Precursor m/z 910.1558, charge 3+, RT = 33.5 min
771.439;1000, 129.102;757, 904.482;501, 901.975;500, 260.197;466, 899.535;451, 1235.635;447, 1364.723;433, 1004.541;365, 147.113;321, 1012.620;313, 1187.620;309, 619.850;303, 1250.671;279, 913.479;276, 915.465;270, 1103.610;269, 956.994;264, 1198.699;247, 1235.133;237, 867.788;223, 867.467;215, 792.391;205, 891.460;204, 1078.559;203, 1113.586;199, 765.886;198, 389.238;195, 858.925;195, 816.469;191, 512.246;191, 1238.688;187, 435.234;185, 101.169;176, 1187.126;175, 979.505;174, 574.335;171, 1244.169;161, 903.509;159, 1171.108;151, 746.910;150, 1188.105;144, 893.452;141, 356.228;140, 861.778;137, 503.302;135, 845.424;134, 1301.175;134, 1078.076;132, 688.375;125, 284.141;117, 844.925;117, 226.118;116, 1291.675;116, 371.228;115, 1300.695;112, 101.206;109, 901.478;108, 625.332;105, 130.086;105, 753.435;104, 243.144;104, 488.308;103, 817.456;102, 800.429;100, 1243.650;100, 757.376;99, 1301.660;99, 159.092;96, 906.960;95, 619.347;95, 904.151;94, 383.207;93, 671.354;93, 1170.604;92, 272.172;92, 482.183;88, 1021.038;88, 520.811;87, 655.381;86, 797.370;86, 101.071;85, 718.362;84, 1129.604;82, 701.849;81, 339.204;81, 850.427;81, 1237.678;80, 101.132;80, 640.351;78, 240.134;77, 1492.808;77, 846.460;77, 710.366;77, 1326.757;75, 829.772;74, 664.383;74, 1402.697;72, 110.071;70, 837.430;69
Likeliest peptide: KNLFANKSPEGSEQWLKPWVELK
Est. probability: 0.99
Next best: -
PTMs: none
Elemental formula: C127H194N32O35
Source protein: PUA domain containing protein (Amuc_1818, B2UN25)
Residues: 32-54
Species: Akkermansia muciniphila
Precursor neutral mass: 2727.446 Da
Fragment matches: imm(Q) (101.071); y1-H2O (129.102); y1-NH3 (130.086); y1 (147.113); imm(W) (159.092); b2-NH3 (226.118); b2 (243.144); y2 (260.197); int(PW) (284.141); b3-NH3 (339.204); b3 (356.228); y3-H2O (371.228); int(PWV) (383.207); y3 (389.238); y4 (488.308); b4 (503.302); b5 (574.335); int(PWVEL) (625.332); y10-NH3²⁺ (655.381); b6-NH3 (671.354); b6 (688.375); b13²⁺ (701.849); y6-H2O (753.435); b14-NH3²⁺ (757.376); b14²⁺ (765.886); y6 (771.439); y13²⁺ (800.429); b7 (816.469); b15²⁺ (858.925); y7 (899.535); b8 (903.509); parent-H2O³⁺ (904.151); parent-NH3³⁺ (904.482); b16-NH3²⁺ (906.960); y15²⁺ (913.479); b16²⁺ (915.465); y16²⁺ (956.994); b17²⁺ (979.505); y8 (1012.620); y17²⁺ (1021.038); y18²⁺ (1078.076); y19²⁺ (1113.586); b10 (1129.604); b20²⁺ (1170.604); b20²⁺ 13C (1171.108); y20²⁺ (1187.126); y20²⁺ 13C (1187.620); y9 (1198.699); b21²⁺ (1235.133); b21²⁺ 13C (1235.635); y21²⁺ (1243.650); b22²⁺ (1291.675); y22²⁺ (1300.695); y10 (1326.757); b13 (1402.697)
Likely interfering peptide: EAQKNFVLVELDYPR [z=2] - y2 (272.172); y3 (435.234); y6 (792.391); y7 (891.460); y8 (1004.541); y9 (1103.610); y10 (1250.671); y11 (1364.723); y12 (1492.808)

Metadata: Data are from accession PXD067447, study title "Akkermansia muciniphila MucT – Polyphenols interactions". organism=Akkermansia muciniphila ATCC BAA-835. Sample conditions: strain: MucT (ATCC BAA-835); material: cells; medium: basal medium; treatment: vehicle control; time: 12 h. Peptides were generated by digestion with trypsin. Instrument: Orbitrap Exploris 480 (fragmentation by HCD).